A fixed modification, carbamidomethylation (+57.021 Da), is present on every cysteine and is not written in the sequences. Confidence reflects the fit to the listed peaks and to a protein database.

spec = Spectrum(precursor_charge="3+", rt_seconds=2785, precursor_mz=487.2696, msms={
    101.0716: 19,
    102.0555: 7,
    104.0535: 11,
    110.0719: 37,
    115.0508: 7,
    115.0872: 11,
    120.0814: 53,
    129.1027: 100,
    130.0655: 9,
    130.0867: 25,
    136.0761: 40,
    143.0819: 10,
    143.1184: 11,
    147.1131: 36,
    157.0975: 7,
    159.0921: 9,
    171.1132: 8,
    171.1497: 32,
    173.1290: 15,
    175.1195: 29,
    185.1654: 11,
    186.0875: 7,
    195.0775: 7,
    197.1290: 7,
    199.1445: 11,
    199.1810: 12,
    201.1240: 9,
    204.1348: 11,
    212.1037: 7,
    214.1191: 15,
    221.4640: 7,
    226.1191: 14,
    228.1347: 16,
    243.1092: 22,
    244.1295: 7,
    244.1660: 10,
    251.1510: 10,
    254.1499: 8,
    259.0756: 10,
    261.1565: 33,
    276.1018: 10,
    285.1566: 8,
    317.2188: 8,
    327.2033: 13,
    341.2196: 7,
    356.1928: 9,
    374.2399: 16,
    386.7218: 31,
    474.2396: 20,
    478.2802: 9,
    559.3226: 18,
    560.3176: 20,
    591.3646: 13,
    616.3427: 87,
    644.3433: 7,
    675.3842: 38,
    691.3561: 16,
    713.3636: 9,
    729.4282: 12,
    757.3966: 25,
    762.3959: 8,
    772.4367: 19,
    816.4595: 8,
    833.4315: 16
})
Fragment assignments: 147.1131 y1+, 261.1565 y2+, 374.2399 y3+, 559.3226 y5+, 616.3427 y6+, 729.4282 y7+, 816.4595 y8+, 199.1445 b2+, 327.2033 b3+, 474.2396 b4+, 644.3433 b6+, 129.1027 y1-H2O+, 130.0867 y1-NH3+, 244.1295 y2-NH3+, 713.3636 b7-H2O+, 171.1497 a2+, 228.1347 internal LGG, 243.1092 internal GGQ, 356.1928 internal QIN, 101.0716 imm. Q, 104.0535 imm. M
Matches: {"VVQM[Oxidation]LGSLGGQINK": "99%"}
Mods: oxidation on M4; Calculated monoisotopic mass: 1458.7864 Da; Precursor error: +0.4 ppm; Share of listed intensity explained: 45%; Bonds covered: 10 of 13; Measured neutral mass: 1458.787 Da

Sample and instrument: Organism(s): Homo sapiens. Experimental condition: material: bladder tissue; method: LC-MS/MS, Q Exactive HF. For digestion, trypsin was used. Spectra were acquired by HCD fragmentation.